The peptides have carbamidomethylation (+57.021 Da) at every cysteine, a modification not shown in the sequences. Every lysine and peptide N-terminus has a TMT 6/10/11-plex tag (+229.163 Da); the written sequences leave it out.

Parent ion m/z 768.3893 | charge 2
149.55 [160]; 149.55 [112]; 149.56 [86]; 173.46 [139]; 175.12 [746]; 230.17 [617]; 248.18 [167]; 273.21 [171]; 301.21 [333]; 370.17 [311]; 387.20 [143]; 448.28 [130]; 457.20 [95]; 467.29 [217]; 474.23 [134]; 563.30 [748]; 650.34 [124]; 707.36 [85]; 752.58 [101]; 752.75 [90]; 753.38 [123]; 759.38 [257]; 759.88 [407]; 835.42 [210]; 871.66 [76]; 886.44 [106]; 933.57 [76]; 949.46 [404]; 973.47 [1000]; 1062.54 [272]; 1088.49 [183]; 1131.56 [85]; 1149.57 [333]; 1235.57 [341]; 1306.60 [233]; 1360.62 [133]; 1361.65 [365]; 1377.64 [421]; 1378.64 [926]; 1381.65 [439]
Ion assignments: [(175.12, "y1 +R"), (387.20, "y3 +PD"), (474.23, "y4 +S"), (886.44, "y8"), (973.47, "y9 +S"), (1088.49, "y10 +D"), (1235.57, "y11 +F"), (301.21, "b1 +A"), (448.28, "b2 +F"), (563.30, "b3 +D"), (650.34, "b4 +S"), (707.36, "b5 +G"), (835.42, "b6 +Q"), (949.46, "b7 +N"), (1062.54, "b8 +L"), (1149.57, "b9 +S"), (1361.65, "b11 +PD"), (370.17, "y3-NH3"), (457.20, "y4-NH3"), (1131.56, "b9-H2O"), (273.21, "a1"), (759.38, "prec-H2O(2+)"), (759.88, "prec-NH3(2+)"), (230.17, "cleaved tag")]
Matches: {"AFDSGQNLSPDR": "very high, 99%"}
Calculated monoisotopic mass: 1534.7579 Da
Precursor mass error: +4.0 ppm
Explained intensity: 68%
Source protein: Eukaryotic elongation factor 2 kinase (EEF2K, O00418)
Position in protein: 619-630
Organism: Homo sapiens
Observed mass: 1534.764 Da
Order taken from the database: P10-D11

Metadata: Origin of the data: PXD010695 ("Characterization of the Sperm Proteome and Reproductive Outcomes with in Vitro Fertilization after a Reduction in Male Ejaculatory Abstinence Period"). Material from Homo sapiens was analysed. Sperm proteins digested with trypsin; label-free LC-MS/MS proteomics and analysis of lysine modifications (trimethyl, butyryl, propionyl, malonyl). Sample conditions: material: sperm from semen; clinical group: normal. The digestion used trypsin. Instrument used: Orbitrap Fusion. Fragmentation used: HCD.